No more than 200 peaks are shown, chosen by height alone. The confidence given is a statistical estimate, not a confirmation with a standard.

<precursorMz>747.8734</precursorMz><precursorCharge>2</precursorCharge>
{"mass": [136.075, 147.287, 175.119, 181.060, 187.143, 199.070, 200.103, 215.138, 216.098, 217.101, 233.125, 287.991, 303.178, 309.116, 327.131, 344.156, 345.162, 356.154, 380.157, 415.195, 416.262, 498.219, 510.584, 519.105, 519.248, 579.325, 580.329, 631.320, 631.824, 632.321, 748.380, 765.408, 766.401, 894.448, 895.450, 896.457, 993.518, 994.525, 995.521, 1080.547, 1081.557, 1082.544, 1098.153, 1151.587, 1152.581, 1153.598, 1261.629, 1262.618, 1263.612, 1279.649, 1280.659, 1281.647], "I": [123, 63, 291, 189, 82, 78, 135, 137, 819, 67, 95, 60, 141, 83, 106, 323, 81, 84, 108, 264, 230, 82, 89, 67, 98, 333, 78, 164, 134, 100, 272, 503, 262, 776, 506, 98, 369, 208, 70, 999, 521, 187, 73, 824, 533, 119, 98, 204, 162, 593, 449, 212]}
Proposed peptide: SQQASVEWYIQR (confidence 0.99)
Modified residues: none | Share of listed intensity explained: 81% | Bonds covered: 10 of 11 | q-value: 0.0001 | Order taken from the database: S1-Q2
Assigned peaks: y1 +R 175.119; y2 +Q 303.178; y3 +I 416.262; y4 +Y 579.325; y5 +W 765.408; y6 +E 894.448; y7 +V 993.518; y8 +S 1080.547; y9 +A 1151.587; y10 +Q 1279.649; b2 +SQ 216.098; b3 +Q 344.156; b4 +A 415.195; y10-H2O 1261.629; y10-NH3 1262.618; y10-H2O++ 631.320; b2-NH3 199.070; b3-NH3 327.131; QA internal 200.103; Imm-Y 136.075; b2 13C 217.101; b3 13C 345.162; y4 13C 580.329; y10-H2O++ 13C 631.824; y10-H2O++ 13C2 632.321; y6 13C 895.450; y6 13C2 896.457; y7 13C 994.525; y7 13C2 995.521; y8 13C 1081.557; y9 13C 1152.581; y10-NH3 13C 1263.612; y10 13C 1280.659

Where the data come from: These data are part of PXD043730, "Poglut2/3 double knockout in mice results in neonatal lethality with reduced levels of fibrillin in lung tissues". Species: Mus musculus. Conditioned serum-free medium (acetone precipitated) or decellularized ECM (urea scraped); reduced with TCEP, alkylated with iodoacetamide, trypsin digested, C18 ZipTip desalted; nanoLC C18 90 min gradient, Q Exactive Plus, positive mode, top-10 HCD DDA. Digest: trypsin. The fragments were produced by HCD.